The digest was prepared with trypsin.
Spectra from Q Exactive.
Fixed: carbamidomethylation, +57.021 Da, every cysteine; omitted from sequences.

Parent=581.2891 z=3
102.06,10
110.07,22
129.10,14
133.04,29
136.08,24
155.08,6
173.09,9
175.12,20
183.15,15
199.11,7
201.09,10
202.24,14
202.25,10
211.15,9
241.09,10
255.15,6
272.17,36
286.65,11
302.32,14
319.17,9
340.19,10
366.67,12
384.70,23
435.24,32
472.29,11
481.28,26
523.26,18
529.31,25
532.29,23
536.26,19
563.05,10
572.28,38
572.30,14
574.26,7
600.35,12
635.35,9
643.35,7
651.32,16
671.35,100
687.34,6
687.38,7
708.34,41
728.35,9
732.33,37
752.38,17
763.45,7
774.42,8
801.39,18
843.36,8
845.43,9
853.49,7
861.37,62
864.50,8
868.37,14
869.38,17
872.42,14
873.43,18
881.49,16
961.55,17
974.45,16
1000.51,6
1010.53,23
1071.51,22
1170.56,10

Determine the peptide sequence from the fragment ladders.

For precursor m/z 581.2891 and charge 3+: neutral mass 1740.845 Da.

From a start of water plus a proton (19.018), the y ions read from the C-terminal end:
y1 175.12: +156.10 = R
y2 272.17: +97.05 = P
y3 435.24: +163.07 = Y
y4 572.30: +137.06 = H
y5 732.33: +160.03 = C(+57.02)
y6 861.37: +129.04 = E
y7 974.45: +113.08 = L/I
y8 1071.51: +97.06 = P
Step from the final y ion to the whole peptide (MH+): 670.34 = a gap that this step does not resolve

b series | from N-terminus | start H+ (1.007):
b(n) 572.28: +571.27 = a gap that this step does not resolve
b(n) 671.35: +99.07 = V
b(n) 881.49: +210.14 = perhaps L/I + P (order unknown)
b(n) 1010.53: +129.04 = E
b(n) 1170.56: +160.03 = C(+57.02)

The steps fix {571.27}VPLECHYPR, where a mass stands for residues that they leave open. L stands for leucine or isoleucine, which have the same mass.

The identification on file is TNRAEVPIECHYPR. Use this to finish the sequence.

571.27 = TNRAE (calculated 571.271)
Whole peptide: calculated 1740.837 Da, measured 1740.845.

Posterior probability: 99%
Fragment matches: 671.35: b6, 861.37: y6, 572.28: b5, 732.33: y5, 272.17: y2, 435.24: y3, 133.04: Imm-C(cam), 136.08: Imm-Y, 384.70: b7²⁺, 1010.53: b9, 110.07: Imm-H, 1071.51: y8, 175.12: y1, 536.26: y8²⁺, 974.45: y7, 881.49: b8, 183.15: int PI-CO, 572.30: y4, 366.67: y5²⁺, 286.65: y4²⁺, 1170.56: b10, 201.09: int AE, 340.19: int PIE, 102.06: Imm-E, 211.15: int PI, 173.09: int AE-CO, 843.36: y6-H2O, 643.35: a6, 853.49: a8, 255.15: y2-NH3